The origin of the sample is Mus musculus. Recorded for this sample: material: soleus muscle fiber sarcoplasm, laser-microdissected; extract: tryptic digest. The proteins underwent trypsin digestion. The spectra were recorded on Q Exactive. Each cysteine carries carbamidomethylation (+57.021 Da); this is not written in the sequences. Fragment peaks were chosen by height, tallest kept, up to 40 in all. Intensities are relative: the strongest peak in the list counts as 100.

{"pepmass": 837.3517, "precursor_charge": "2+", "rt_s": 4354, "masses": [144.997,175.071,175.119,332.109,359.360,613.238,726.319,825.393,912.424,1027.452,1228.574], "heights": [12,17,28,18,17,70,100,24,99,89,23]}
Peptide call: DSEDSLDSVLCYDR (99%)
PTMs: only the fixed ones | Chemical formula: C67H104N18O30S | Monoisotopic mass: 1672.6886 Da | Explained intensity: 90% | Source protein: Kelch-like protein 40 (Klhl40, Q9D783) | Position in protein: 424-437 | Species: Mus musculus | Order not shown by the fragments: D1-E3, D4-L6, C11-D13
Peak annotations:
175.071	a2
175.119	y1
332.109	b3
613.238	y4
726.319	y5
825.393	y6
912.424	y7
1027.452	y8